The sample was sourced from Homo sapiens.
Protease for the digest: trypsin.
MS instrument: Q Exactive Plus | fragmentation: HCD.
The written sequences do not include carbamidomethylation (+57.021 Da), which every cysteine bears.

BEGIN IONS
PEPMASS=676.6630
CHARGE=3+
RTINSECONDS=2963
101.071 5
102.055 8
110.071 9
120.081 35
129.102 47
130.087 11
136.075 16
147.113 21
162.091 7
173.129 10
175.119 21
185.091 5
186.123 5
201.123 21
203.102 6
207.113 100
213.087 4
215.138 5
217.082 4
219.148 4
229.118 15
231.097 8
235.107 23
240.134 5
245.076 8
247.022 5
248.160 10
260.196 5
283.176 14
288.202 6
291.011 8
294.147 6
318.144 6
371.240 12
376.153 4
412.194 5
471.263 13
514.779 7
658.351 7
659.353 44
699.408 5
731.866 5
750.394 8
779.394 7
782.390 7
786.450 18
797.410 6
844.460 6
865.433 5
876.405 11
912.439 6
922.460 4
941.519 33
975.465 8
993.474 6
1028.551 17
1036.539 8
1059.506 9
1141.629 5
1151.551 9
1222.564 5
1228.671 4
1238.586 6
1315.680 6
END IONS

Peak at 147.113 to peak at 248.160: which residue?
Peak-to-peak difference 101.047; matches threonine (T), residue mass 101.048.

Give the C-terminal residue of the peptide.
K (lysine).

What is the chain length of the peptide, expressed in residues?
Length: 18 residues.

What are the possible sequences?
SFTETM(+15.99)SSLSPGKPWQTK
Assignment confidence: 99%
Could also be: none found

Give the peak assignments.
{"147.113": "y1", "248.160": "y2", "659.353": "y5", "844.460": "y7", "941.519": "y8", "471.263": "y8^2", "1028.551": "y9", "514.779": "y9^2", "1141.629": "y10", "1228.671": "y11", "658.351": "y12^2", "731.866": "y13^2", "782.390": "y14^2", "235.107": "b2", "129.102": "y1-H2O", "130.087": "y1-NH3", "750.394": "y14-CH4SO^2", "318.144": "b3-H2O", "207.113": "a2", "173.129": "int(SL-CO)", "185.091": "int(SP)", "186.123": "int(GK)", "201.123": "int(SL)", "203.102": "int(TE-CO)", "213.087": "int(TE-H2O)", "231.097": "int(TE)", "283.176": "int(PGK)", "101.071": "Imm-Q", "102.055": "Imm-E", "120.081": "Imm-F"}

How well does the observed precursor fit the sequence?
With a calculated m/z of 676.6629, the error comes to +0.1 ppm.

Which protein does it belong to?
MYG1 exonuclease (MYG1, Q9HB07), residues 111 to 128.

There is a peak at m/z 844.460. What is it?
The signal at m/z 844.460 is annotated y7: the last 7 residues (GKPWQTK), charge 1+.